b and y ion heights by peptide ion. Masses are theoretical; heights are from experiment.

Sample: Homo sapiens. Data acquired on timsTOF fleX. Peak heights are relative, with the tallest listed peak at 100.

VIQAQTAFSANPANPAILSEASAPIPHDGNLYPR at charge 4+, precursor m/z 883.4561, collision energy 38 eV
1436.728 = 35 <y13>
1278.659 = 51 <y11>
1257.640 = 36 <y24²⁺>
1200.619 = 11 <y23²⁺>
1152.093 = 20 <y22²⁺>
1131.579 = 51 <b11>
1116.574 = 52 <y21²⁺>
1068.522 = 59 <y9>
1059.553 = 84 <y20²⁺>
1017.536 = 46 <b10>
1011.026 = 98 <y19²⁺>
975.508 = 11 <y18²⁺>
971.469 = 40 <y8>
946.499 = 87 <b9>
918.966 = 59 <y17²⁺>
862.424 = 100 <y16²⁺>
859.467 = 41 <b8>
834.410 = 54 <y7>
818.908 = 62 <y15²⁺>
754.386 = 58 <y14²⁺>
719.383 = 51 <y6>
718.868 = 27 <y13²⁺>
712.399 = 75 <b7>
675.352 = 72 <y12²⁺>
662.362 = 36 <y5>
641.362 = 67 <b6>
639.833 = 78 <y11²⁺>
548.319 = 28 <y4>
540.314 = 58 <b5>
534.765 = 75 <y9²⁺>
486.238 = 88 <y8²⁺>
412.255 = 39 <b4>

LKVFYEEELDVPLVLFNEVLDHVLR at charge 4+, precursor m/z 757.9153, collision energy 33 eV
1453.816 = 28 <y12>
1365.694 = 65 <b11>
1354.748 = 27 <y11>
1266.625 = 27 <b10>
1241.664 = 33 <y10>
1151.598 = 14 <b9>
1094.595 = 39 <y9>
1089.572 = 7 <b18²⁺>
1060.591 = 25 <y18²⁺>
1038.514 = 15 <b8>
996.070 = 43 <y17²⁺>
980.552 = 22 <y8>
939.528 = 34 <y16²⁺>
909.472 = 52 <b7>
882.014 = 33 <y15²⁺>
851.510 = 16 <y7>
832.480 = 100 <y14²⁺>
788.419 = 39 <b13²⁺>
783.954 = 41 <y13²⁺>
780.429 = 6 <b6>
752.441 = 52 <y6>
727.412 = 48 <y12²⁺>
683.350 = 40 <b11²⁺>
677.878 = 33 <y11²⁺>
651.386 = 47 <b5>
639.357 = 50 <y5>
633.816 = 36 <b10²⁺>
621.336 = 55 <y10²⁺>
488.323 = 27 <b4>
288.203 = 30 <y2>

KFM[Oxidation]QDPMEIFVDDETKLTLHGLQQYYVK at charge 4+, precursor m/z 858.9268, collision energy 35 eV
1270.158 = 91 <y21²⁺>
1149.555 = 69 <b19²⁺>
1149.094 = 63 <y19²⁺>
1136.511 = 58 <b9>
1135.589 = 54 <y9>
1075.560 = 12 <y18²⁺>
1026.026 = 91 <y17²⁺>
1023.427 = 12 <b8>
998.531 = 65 <y8>
968.512 = 96 <y16²⁺>
846.478 = 51 <y14²⁺>
828.425 = 11 <y6>
763.344 = 62 <b6>
731.906 = 72 <y12²⁺>
691.828 = 51 <b11²⁺>
666.292 = 60 <b5>
642.294 = 70 <b10²⁺>
572.308 = 53 <y4>
568.298 = 100 <y9²⁺>
551.265 = 58 <b4>
512.217 = 100 <b8²⁺>
423.206 = 32 <b3>

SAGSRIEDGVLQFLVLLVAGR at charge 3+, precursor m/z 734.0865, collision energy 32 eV
1213.617 = 14 <b12>
1085.559 = 54 <b11>
987.635 = 56 <y9>
873.406 = 83 <b9>
840.567 = 73 <y8>
727.482 = 52 <y7>
628.414 = 95 <y6>
515.330 = 100 <y5>

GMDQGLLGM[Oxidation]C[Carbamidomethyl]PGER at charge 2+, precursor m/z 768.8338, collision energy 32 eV
1348.598 = 43 <y12>
1233.506 = 11 <b12>
1105.513 = 25 <y10>
1079.432 = 12 <b10>
1048.491 = 57 <y9>
935.407 = 51 <y8>
919.401 = 64 <b9>
822.323 = 73 <y7>
772.366 = 34 <b8>
765.302 = 43 <y6>
715.344 = 85 <b7>
618.266 = 100 <y5>
602.260 = 31 <b6>
489.176 = 80 <b5>
458.236 = 73 <y4>
432.155 = 60 <b4>
304.096 = 42 <b3>

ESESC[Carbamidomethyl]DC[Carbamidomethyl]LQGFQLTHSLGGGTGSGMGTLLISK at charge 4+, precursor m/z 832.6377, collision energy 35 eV
1313.477 = 39 <b11>
1109.387 = 49 <b9>
1063.582 = 63 <y11>
1006.560 = 21 <y10>
981.329 = 62 <b8>
940.383 = 87 <b16²⁺>
868.245 = 77 <b7>
862.507 = 39 <y8>
731.466 = 69 <y7>
708.214 = 100 <b6>
460.313 = 54 <y4>

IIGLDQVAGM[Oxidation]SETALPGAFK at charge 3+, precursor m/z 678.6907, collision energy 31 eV
1295.630 = 11 <y13>
1230.604 = 34 <b12>
1224.593 = 29 <y12>
1101.561 = 38 <b11>
1020.536 = 33 <y10>
1014.529 = 38 <b10>
933.504 = 60 <y9>
904.448 = 48 <y18²⁺>
867.493 = 64 <b9>
819.396 = 86 <y16²⁺>
810.472 = 19 <b8>
804.461 = 91 <y8>
739.435 = 76 <b7>
703.414 = 96 <y7>
648.319 = 8 <y13²⁺>
640.366 = 53 <b6>
632.377 = 44 <y6>
519.293 = 100 <y5>
512.308 = 67 <b5>
422.240 = 62 <y4>
402.734 = 54 <y8²⁺>
397.281 = 19 <b4>

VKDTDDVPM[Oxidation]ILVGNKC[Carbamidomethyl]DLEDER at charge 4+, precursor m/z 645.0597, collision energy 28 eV
1130.540 = 35 <b10>
1017.456 = 18 <b9>
936.373 = 45 <y7>
902.932 = 39 <y15²⁺>
901.445 = 44 <b16²⁺>
854.406 = 21 <y14²⁺>
780.888 = 67 <y13²⁺>
776.342 = 35 <y6>
773.368 = 79 <b7>
724.346 = 86 <y12²⁺>
674.299 = 100 <b6>
667.804 = 83 <y11²⁺>
661.315 = 49 <y5>
618.270 = 69 <y10²⁺>
589.759 = 64 <y9²⁺>
565.774 = 35 <b10²⁺>
548.231 = 68 <y4>
509.232 = 59 <b9²⁺>

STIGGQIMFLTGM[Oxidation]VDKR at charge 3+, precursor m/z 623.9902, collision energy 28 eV
1082.566 = 27 <y9>
935.466 = 47 <b9>
891.966 = 64 <y16²⁺>
841.442 = 86 <y15²⁺>
784.900 = 100 <y14²⁺>
756.389 = 88 <y13²⁺>

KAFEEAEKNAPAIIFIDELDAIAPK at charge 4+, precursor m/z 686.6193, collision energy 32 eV
1399.722 = 9 <b13>
1286.638 = 14 <b12>
1231.657 = 9 <y11>
1158.592 = 12 <b21²⁺>
1123.073 = 6 <b20²⁺>
1118.548 = 2 <b10>
1084.589 = 2 <y10>
1047.510 = 9 <b9>
1009.017 = 14 <b18²⁺>
971.504 = 48 <y9>
944.496 = 19 <b17²⁺>
933.468 = 2 <b8>
886.983 = 2 <b16²⁺>
856.477 = 14 <y8>
830.441 = 18 <b15²⁺>
805.373 = 20 <b7>
756.906 = 27 <b14²⁺>
727.435 = 24 <y7>
700.364 = 100 <b13²⁺>
676.330 = 17 <b6>
672.874 = 17 <y12²⁺>
643.822 = 22 <b12²⁺>
616.332 = 13 <y11²⁺>
614.351 = 15 <y6>
608.304 = 17 <b11²⁺>
605.293 = 20 <b5>
559.777 = 18 <b10²⁺>
499.324 = 6 <y5>
476.250 = 10 <b4>
428.287 = 14 <y4>
315.203 = 22 <y3>

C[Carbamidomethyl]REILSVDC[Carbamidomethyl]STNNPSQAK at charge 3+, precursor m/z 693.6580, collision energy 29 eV
1221.516 = 9 <y11>
1220.540 = 18 <b10>
1133.508 = 41 <b9>
1106.490 = 42 <y10>
973.477 = 35 <b8>
966.931 = 37 <b17²⁺>
946.459 = 100 <y9>
931.412 = 33 <b16²⁺>
867.383 = 56 <b15²⁺>
859.427 = 44 <y8>
858.450 = 40 <b7>
775.340 = 61 <b13²⁺>
759.382 = 38 <b6>
758.379 = 54 <y7>
704.312 = 41 <y13²⁺>
672.350 = 89 <b5>
660.796 = 7 <y12²⁺>
644.336 = 20 <y6>
611.262 = 56 <y11²⁺>
559.266 = 69 <b4>
530.293 = 81 <y5>
487.242 = 71 <b8²⁺>
433.241 = 55 <y4>
346.208 = 85 <y3>

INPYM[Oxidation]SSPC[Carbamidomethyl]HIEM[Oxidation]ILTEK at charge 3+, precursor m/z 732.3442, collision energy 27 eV
1041.471 = 52 <y17²⁺>
984.449 = 100 <y16²⁺>
935.923 = 46 <y15²⁺>
854.391 = 46 <y14²⁺>
809.350 = 50 <b7>
780.873 = 43 <y13²⁺>
635.286 = 60 <b5>
603.371 = 51 <y5>
488.250 = 17 <b4>